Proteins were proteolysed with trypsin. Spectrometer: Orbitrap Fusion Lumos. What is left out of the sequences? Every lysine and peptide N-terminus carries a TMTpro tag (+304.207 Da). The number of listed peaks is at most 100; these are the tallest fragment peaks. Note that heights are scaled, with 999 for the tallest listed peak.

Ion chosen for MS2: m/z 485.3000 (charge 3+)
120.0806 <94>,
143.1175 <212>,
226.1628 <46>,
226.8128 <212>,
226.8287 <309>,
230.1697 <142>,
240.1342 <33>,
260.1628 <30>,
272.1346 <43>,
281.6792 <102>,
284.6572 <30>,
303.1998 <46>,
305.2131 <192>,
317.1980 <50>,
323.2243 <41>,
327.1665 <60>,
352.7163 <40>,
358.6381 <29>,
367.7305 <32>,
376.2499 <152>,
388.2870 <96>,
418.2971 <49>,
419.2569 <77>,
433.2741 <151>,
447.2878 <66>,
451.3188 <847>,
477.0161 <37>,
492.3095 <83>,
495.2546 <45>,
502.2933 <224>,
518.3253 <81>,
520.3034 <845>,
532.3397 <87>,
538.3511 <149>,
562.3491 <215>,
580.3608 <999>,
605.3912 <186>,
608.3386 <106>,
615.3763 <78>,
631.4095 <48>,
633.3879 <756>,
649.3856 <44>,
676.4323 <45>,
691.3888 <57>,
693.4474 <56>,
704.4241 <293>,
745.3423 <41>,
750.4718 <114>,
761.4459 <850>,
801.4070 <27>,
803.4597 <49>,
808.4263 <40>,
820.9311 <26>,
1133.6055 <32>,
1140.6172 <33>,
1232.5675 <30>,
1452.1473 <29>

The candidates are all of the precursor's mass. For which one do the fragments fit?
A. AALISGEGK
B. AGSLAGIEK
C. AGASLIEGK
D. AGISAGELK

AGSLAGIEK, listed as B.

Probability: 99%
Fragment matches:
ion	m/z
y(2)+	580.3608
b(6)+	761.4459
y(1)+	451.3188
b(3)+	520.3034
b(4)+	633.3879
b(5)+	704.4241
b(3)-H2O+	502.2933
y(2)-H2O+	562.3491
intact tag	305.2131
a(4)+	605.3912
b(1)+	376.2499
b(2)+	433.2741
y(4)+	750.4718
y(2)-H2O++	281.6792
a(3)+	492.3095
b(4)-H2O+	615.3763
y(3)+	693.4474
y(1)++	226.1628
a(5)+	676.4323